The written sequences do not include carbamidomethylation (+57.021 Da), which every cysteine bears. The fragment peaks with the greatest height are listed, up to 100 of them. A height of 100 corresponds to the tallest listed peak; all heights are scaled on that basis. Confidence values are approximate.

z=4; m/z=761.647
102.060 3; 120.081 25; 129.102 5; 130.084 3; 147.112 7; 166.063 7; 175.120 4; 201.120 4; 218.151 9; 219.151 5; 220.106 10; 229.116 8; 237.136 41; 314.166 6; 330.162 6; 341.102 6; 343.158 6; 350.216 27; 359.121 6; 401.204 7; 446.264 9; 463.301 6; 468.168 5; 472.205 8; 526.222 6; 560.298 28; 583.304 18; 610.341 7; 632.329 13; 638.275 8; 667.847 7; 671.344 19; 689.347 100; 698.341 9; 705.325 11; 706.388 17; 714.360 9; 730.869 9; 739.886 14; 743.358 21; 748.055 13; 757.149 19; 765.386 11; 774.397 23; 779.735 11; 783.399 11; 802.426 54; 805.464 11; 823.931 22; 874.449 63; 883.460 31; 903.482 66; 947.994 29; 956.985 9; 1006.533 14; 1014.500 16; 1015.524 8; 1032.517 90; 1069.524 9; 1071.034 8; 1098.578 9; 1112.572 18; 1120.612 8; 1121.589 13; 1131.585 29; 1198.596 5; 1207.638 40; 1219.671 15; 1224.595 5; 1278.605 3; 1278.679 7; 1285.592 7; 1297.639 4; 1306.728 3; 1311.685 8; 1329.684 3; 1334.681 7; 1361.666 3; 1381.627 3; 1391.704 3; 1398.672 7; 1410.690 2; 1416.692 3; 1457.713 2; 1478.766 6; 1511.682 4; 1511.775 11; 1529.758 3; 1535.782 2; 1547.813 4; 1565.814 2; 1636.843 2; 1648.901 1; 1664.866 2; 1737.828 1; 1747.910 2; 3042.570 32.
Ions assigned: Imm-F 120.081, y1-H2O 129.102, y1-NH3 130.084, y1 147.112, y2-NH3 201.120, y2 218.151, int. LD 229.116, b2 237.136, int. LTD 330.162, int. NDL 343.158, b3 350.216, int. END 359.121, y4 446.264, b4 463.301, int. LEND 472.205, y5 560.298, b11++ 610.341, b12++ 667.847, b19+++ 671.344, y6 689.347, b20+++ 714.360, b14-H2O++ 730.869, b14++ 739.886, b21+++ 748.055, parent-H2O++++ 757.149, b15-H2O++ 774.397, b15++ 783.399, y7 802.426, b16-H2O++ 823.931, b17-H2O++ 874.449, b17++ 883.460, y8 903.482, b18-H2O++ 947.994, b18++ 956.985, b19++ 1006.533, y9-H2O 1014.500, y9 1032.517, b20++ 1071.034, b21-H2O++ 1112.572, b21++ 1121.589, y10 1131.585, b11 1219.671, y11 1278.679, b12 1334.681, b13 1391.704, b14 1478.766, y14-H2O 1547.813, b15 1565.814, b16 1664.866, b17-H2O 1747.910
Putative peptide: VHILTDGRDVLDGSSVTFVETLENDLAK
Posterior probability: 98%
Mods: none
Calculated mass: 3042.5510 Da
Intensity explained: 71%
Bonds covered: 19 of 27
Measured neutral mass: 3042.559 Da

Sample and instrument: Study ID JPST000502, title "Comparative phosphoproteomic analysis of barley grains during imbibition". Recorded for this sample: organism: Hordeum vulgare; strain: Golden Promise; material: embryo; extract: phosphopeptide enrichment (HAMMOC, titania). Protease used: trypsin. These spectra were measured on TripleTOF 5600.